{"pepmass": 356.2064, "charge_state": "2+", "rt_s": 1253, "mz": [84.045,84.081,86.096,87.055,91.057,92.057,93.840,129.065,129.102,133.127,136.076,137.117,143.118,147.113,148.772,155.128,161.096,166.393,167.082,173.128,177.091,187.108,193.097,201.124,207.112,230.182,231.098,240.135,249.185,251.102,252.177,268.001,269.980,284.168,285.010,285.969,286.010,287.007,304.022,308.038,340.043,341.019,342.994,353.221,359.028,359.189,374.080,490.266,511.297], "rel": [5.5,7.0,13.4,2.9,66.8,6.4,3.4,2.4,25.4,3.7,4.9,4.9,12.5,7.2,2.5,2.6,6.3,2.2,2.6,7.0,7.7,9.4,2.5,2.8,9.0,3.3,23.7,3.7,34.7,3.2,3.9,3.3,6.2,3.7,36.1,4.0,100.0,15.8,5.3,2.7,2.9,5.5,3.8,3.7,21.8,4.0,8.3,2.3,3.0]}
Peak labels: none made
Rank 1: none found
Observed mass: 710.398 Da

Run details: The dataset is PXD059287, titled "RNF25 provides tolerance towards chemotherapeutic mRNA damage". Sampled organism(s): Homo sapiens. Experimental condition: strain: HAP1; material: cells; dose: 5 µM; time: 4 hours; extract: diGly (ubiquitin remnant) peptide enrichment. Enzymatic digestion was performed using trypsin. Fragmentation by HCD; spectra measured on Q Exactive Plus.